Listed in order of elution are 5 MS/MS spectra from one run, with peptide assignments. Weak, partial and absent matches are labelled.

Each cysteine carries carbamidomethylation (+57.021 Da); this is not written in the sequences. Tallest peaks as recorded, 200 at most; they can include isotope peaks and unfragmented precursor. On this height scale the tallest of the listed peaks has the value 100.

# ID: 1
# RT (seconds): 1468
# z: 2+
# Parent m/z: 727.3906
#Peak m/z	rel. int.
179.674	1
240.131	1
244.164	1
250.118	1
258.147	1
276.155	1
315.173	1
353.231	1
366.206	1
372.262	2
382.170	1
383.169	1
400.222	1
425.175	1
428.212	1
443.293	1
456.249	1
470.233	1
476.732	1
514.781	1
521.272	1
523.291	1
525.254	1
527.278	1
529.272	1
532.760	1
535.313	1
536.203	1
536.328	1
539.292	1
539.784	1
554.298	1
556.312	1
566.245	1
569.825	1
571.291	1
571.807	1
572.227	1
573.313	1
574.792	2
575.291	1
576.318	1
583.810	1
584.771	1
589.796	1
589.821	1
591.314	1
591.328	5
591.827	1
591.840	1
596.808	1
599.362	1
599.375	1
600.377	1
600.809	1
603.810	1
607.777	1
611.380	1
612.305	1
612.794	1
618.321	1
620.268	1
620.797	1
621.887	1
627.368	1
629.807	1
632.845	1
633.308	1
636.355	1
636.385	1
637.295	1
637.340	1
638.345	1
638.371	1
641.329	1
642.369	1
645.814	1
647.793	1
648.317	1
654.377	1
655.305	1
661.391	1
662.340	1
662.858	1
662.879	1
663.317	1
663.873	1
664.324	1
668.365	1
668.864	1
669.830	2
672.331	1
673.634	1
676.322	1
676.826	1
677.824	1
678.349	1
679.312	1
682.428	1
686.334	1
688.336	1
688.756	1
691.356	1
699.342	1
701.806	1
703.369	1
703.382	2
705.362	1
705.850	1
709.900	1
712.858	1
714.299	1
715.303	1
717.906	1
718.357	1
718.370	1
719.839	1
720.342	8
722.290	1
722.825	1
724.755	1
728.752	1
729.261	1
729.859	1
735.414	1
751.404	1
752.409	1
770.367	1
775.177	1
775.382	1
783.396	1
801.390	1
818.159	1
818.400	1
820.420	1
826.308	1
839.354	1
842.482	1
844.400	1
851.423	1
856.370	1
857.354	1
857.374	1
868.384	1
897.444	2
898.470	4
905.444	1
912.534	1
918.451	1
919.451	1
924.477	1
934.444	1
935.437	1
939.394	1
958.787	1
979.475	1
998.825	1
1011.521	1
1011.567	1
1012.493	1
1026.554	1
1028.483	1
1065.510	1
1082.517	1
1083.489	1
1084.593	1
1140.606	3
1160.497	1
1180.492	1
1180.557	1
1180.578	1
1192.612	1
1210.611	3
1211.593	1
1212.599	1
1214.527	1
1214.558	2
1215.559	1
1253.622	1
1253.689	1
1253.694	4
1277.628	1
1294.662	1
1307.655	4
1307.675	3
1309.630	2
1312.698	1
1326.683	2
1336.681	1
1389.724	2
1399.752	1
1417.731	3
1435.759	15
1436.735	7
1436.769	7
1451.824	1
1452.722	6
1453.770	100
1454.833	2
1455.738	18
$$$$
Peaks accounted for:
y2 +PK 244.16
y3 +K 372.26
y5 +TY 636.39
y6 +N(deam) 751.40
y7 +F 898.47
y8 +K 1026.55
y9 +N 1140.61
y10 +L 1253.69
y11++ +A 662.88
b4 428.21
b5 +K 556.31
b6 +F 703.38
b7 +N(deam) 818.40
b9 +TY 1082.52
b10 +K 1210.61
b11 +P 1307.66
b5-NH3 539.29
b7-NH3 801.39
b9-NH3 1065.51
b9-H2O++ 532.76
b10-H2O 1192.61
b10-H2O++ 596.81
b11-NH3++ 645.81
a4 400.22
parent 1453.77
Proposed peptides: {"EALNKFN(deam)TYKPK": "80%"}
Precursor neutral mass: 1452.767 Da

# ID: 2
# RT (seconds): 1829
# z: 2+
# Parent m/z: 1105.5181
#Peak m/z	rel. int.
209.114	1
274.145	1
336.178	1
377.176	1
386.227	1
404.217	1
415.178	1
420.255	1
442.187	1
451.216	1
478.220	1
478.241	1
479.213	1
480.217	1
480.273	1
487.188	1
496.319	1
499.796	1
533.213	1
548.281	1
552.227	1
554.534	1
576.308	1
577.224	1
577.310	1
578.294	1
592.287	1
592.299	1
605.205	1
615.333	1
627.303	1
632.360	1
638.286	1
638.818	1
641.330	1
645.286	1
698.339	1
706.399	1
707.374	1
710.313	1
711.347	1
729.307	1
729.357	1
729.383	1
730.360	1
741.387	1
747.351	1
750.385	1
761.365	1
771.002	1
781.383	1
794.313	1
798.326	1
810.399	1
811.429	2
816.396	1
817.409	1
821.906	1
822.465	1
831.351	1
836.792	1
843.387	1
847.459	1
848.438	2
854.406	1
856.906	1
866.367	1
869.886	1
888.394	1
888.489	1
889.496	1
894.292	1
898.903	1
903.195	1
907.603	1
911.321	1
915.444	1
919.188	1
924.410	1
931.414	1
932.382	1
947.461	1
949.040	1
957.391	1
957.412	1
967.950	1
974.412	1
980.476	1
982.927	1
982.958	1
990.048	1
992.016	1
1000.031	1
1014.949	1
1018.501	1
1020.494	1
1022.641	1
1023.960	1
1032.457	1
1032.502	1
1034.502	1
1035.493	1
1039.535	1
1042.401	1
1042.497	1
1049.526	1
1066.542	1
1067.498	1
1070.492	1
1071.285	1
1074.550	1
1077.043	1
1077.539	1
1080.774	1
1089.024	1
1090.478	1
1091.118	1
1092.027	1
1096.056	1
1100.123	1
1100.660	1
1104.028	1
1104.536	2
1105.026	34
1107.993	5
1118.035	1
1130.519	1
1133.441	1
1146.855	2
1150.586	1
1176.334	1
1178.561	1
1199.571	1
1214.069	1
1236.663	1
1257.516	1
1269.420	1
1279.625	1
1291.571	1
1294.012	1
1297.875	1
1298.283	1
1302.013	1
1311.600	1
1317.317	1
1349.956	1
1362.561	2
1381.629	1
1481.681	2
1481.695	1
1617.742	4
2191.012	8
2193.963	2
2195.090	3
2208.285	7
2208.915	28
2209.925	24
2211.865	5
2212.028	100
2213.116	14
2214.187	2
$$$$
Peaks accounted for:
y3 +SN(deam)R 377.18
y4 +T 478.22
y8 848.44
y11 +NTD 1178.56
y12 +T 1279.63
y14 +SD 1481.68
y18++ 980.48
b4 479.21
b5 +I 592.30
b6 +H 729.36
b7 +S 816.40
b8 +D 931.41
b9 +T 1032.46
b12 +NTD 1362.56
y7-H2O 729.38
b6-H2O 711.35
a4 451.22
b6 isotope 730.36
Proposed peptides: {"SYEVIHSDTNTDTGIVTSN(deam)R": "20%", "SYEVIHSDTNTDTGIVTSNR at M+1": "15%"}
Deamidation and a 13C precursor both add about 1 Da.
Precursor neutral mass: 2209.022 Da

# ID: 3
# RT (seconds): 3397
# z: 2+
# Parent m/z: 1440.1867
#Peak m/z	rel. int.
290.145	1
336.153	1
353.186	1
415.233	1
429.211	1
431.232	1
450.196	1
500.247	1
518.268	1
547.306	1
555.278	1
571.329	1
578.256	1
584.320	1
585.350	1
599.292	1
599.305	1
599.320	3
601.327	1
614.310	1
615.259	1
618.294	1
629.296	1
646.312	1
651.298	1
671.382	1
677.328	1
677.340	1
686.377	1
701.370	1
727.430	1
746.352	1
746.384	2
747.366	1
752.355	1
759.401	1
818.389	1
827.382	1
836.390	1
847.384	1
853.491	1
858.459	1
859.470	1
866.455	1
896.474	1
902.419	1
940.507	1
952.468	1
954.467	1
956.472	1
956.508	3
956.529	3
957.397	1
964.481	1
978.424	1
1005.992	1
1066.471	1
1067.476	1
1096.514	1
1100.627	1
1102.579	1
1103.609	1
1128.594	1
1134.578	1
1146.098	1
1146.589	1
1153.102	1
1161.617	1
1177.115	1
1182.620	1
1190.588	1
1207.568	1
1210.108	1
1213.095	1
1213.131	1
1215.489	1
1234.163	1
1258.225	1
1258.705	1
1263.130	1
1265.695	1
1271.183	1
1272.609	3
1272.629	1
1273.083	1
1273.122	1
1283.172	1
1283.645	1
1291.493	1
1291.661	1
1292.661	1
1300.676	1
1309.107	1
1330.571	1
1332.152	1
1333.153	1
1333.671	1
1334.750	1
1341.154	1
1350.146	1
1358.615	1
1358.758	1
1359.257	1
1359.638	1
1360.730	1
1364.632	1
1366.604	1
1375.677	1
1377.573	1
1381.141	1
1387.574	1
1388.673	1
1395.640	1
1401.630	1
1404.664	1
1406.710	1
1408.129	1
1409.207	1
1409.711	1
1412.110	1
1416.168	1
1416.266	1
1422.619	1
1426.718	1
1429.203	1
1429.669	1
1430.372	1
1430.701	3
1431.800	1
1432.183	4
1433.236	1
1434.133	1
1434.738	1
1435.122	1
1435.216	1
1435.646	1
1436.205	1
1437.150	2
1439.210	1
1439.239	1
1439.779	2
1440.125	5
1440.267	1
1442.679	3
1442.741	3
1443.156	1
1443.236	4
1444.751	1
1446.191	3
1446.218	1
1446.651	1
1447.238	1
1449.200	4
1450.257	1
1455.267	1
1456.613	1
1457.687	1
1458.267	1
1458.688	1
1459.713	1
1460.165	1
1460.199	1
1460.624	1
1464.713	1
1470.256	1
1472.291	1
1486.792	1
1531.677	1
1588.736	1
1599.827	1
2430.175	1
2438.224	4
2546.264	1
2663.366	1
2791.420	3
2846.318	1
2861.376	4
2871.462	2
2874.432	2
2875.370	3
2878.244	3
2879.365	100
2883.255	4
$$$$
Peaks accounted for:
y3 +PGY 336.15
y4 +N 450.20
y5 +Q 578.26
y6 +V 677.33
y9 +GAF 952.47
y10 +N(deam) 1067.48
y26++ 1404.66
b5 500.25
b6 +V 599.32
b7 +F 746.38
b9 +PI 956.53
b18++ 964.48
b23 2430.18
b24++ +N 1272.61
y26-H2O++ 1395.64
b26-NH3++ 1341.15
parent 2879.37
Proposed peptides: {"AGKNEVFPIPLDAMNQSN(deam)GAFVQNPGY": "30%", "AGKNEVFPIPLDAMNQ(deam)SNGAFVQNPGY": "10%", "AGKNEVFPIPLDAMNQSNGAFVQ(deam)NPGY": "5%", "AGKNEVFPIPLDAMN(deam)QSNGAFVQNPGY": "5%"}
Positional isomers that this scan does not fully resolve.
Precursor neutral mass: 2878.359 Da

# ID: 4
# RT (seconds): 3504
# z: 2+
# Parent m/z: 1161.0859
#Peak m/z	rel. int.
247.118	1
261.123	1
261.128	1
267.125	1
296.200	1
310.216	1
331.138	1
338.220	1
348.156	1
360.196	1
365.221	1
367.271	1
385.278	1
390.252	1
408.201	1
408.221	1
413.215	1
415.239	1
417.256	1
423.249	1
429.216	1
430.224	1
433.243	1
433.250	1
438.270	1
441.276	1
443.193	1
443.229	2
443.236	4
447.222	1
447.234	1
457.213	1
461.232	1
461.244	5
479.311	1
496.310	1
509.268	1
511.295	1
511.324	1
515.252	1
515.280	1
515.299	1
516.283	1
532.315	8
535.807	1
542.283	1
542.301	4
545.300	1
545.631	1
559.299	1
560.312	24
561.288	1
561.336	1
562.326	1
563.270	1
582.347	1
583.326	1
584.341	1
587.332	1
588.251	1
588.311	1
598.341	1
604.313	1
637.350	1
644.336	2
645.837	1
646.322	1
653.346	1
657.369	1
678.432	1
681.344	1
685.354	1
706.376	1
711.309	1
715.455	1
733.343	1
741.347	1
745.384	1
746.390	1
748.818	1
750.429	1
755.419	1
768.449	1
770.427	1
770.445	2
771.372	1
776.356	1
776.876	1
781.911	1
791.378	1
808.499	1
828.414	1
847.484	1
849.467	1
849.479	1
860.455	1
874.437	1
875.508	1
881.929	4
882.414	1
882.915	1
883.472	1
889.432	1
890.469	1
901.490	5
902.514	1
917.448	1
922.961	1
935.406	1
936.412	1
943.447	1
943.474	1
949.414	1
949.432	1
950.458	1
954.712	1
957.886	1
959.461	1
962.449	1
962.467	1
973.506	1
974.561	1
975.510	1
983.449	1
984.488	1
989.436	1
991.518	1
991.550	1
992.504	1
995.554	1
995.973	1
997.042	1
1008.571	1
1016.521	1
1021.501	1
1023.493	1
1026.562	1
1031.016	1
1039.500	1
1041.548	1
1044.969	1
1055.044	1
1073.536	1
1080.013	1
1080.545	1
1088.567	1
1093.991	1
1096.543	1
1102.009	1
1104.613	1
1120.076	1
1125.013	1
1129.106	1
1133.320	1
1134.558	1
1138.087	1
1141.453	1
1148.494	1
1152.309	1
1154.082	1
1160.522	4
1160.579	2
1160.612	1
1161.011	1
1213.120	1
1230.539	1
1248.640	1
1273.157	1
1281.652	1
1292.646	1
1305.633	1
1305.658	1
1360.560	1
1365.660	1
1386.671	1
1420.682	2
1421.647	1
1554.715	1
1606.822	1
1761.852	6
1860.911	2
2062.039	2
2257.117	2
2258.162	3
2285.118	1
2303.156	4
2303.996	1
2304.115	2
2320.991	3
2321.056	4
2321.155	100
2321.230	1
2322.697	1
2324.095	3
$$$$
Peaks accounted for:
y8 644.34
y9 +T 745.38
y10 +E 874.44
y11 +F 1021.50
y12 +L 1134.56
y14 +GG 1248.64
y15 +G 1305.63
y16 +N(deam) 1420.68
y17++ +M 776.36
y19 +PL 1761.85
y20 +V 1860.91
y22++ +SI 1031.02
b2 +M(ox)L 261.13
b3 +S 348.16
b4 +I 461.24
b5 +V 560.31
b6 +P 657.37
b7 +L 770.45
b8 +M 901.49
b9 +N(deam) 1016.52
b10 +G 1073.54
b4-H2O 443.23
b5-CH4SO 496.31
b5-H2O 542.30
b8-H2O 883.47
a4 433.25
a5 532.32
parent 2321.16
IVP internal 310.22
GLFE internal 447.22
PLMN(deam) internal 457.21
y9 isotope 746.39
Proposed peptides: {"M(ox)LSIVPLMN(deam)GGGLFETGAGGSAPK": "90%"}
Precursor error: +5.6 ppm
Matched intensity: 63%
Precursor neutral mass: 2320.157 Da

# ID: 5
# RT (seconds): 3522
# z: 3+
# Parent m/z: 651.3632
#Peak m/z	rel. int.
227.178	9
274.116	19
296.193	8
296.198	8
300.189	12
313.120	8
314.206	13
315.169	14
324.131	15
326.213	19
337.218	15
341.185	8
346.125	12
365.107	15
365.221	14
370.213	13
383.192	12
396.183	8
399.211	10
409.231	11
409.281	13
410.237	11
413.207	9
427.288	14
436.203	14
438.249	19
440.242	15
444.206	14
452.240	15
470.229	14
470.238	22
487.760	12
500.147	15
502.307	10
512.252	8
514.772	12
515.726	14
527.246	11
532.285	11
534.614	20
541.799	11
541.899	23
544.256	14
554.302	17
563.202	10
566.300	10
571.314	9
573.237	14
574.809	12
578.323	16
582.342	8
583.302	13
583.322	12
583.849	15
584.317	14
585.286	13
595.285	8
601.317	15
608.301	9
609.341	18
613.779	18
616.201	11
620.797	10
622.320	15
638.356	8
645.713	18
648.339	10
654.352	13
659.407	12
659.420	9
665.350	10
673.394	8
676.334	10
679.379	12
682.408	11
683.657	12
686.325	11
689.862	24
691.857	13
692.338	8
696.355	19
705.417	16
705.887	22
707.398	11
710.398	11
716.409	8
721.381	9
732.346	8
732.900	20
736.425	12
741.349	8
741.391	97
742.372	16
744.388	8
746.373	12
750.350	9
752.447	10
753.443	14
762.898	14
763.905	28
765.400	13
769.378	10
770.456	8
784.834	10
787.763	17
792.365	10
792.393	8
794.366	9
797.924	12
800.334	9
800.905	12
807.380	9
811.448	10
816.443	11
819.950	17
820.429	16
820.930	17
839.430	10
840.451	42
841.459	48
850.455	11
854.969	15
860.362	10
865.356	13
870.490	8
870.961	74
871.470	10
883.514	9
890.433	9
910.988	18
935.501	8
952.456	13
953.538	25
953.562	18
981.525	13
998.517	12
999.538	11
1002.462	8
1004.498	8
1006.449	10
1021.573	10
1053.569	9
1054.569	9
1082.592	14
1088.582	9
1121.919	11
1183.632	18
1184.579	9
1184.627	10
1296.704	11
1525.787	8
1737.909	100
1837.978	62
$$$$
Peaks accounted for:
y4 470.24
y5 +L 583.32
y6 +A 654.35
y7 +S 741.39
y8 +V 840.45
y9 +I 953.54
y10 +E 1082.59
y10++ 541.80
y11 +T 1183.63
y12 +I 1296.70
y14++ +GG 705.89
y15 +N(deam) 1525.79
y16++ +L 819.95
b3 +IVT 314.21
b4 +L 427.29
b9 870.49
b10 +E 999.54
y3-NH3 396.18
y5-NH3 566.30
y18-H2O++ 910.99
b3-H2O 296.20
b4-H2O 409.28
b7-H2O 638.36
b10-H2O 981.53
GHE internal 324.13
y11 isotope 1184.63
Proposed peptides: {"IVTLN(deam)GGITEIVSALGHEK": "98%"}
Precursor error: +2.6 ppm
Matched intensity: 20%
Precursor neutral mass: 1951.068 Da

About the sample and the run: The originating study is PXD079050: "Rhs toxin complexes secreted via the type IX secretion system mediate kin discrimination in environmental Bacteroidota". Biological source: Chryseobacterium nematophagum. Cleaved with trypsin. Acquisition was done on timsTOF HT.